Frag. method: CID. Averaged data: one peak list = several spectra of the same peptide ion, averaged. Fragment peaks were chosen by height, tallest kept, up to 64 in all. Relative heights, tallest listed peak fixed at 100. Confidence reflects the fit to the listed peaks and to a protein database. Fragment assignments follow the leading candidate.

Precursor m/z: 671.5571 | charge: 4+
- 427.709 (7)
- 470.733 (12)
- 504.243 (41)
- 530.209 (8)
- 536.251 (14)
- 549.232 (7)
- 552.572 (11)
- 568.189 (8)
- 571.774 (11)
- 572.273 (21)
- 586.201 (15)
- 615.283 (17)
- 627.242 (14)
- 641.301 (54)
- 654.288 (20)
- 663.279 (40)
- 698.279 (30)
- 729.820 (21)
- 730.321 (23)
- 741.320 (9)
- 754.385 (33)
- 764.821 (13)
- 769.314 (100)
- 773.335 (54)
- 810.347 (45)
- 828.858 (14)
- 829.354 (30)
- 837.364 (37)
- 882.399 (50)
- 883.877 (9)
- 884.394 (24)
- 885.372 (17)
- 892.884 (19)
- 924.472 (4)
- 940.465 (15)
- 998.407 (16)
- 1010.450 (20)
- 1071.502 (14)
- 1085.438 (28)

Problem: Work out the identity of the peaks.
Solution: 470.733 = y9++ | 504.243 = y6+ | 536.251 = y10++ | 571.774 = y11++ | 615.283 = y12++ | 627.242 = b5+ | 641.301 = y7+ | 654.288 = int PNHYAA | 698.279 = b6+ | 729.820 = y14++ | 730.321 = y14++ iso1 | 741.320 = a7+ | 754.385 = y8+ | 764.821 = y15-NH3++ | 769.314 = b7+ | 773.335 = y15++ | 828.858 = y16-NH3++ | 837.364 = y16++ | 882.399 = b8+ | 892.884 = y17-NH3++ | 940.465 = y9+ | 1010.450 = b9+ | 1071.502 = y10+

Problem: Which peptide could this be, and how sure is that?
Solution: DPNHYAALQQSDNSAMWLHGGAGSR - 99%

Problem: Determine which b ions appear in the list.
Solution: b5, b6, b7, b8 and b9.

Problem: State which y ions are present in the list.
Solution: y6, y7, y8, y9, y10, y11, y12, y14, y15 and y16.